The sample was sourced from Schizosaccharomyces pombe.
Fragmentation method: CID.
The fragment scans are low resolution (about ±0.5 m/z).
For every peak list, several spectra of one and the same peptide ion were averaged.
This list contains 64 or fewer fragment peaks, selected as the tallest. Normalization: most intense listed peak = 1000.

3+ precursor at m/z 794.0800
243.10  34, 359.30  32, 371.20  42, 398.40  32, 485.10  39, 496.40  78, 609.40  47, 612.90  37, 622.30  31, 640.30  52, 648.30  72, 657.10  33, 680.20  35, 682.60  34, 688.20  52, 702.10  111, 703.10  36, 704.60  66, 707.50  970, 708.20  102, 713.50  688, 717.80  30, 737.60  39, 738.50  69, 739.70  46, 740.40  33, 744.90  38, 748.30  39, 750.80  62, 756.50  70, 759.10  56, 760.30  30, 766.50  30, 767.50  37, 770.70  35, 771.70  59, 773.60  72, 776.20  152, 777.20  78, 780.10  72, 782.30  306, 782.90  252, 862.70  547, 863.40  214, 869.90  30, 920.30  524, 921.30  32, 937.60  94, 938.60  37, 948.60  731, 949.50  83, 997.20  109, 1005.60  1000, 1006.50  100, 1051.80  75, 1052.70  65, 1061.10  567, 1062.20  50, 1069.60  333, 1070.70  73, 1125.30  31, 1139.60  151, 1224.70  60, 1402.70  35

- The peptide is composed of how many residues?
  22 residues in total.

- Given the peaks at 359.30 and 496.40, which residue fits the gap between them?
  The gap amounts to 137.10; the matching residue is histidine (H) at residue mass 137.06.

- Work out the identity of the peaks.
  243.10 [b2], 359.30 [y3], 371.20 [b3], 485.10 [b4], 496.40 [y4], 609.40 [y5], 612.90 [y11++], 622.30 [b12++], 640.30 [b6-NH3], 648.30 [y12++], 713.50 [y20+++ or b14-H2O++], 738.50 [y6], 740.40 [y14++], 862.70 [y16++], 920.30 [y17++], 937.60 [y8], 938.60 [y8 M+1], 948.60 [y18++], 1005.60 [y19++], 1069.60 [y20++], 1139.60 [b11-NH3], 1224.70 [y11]

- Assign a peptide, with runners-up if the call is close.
  IEQNGDFPALASSIAQEIHALR
P(correct): 99%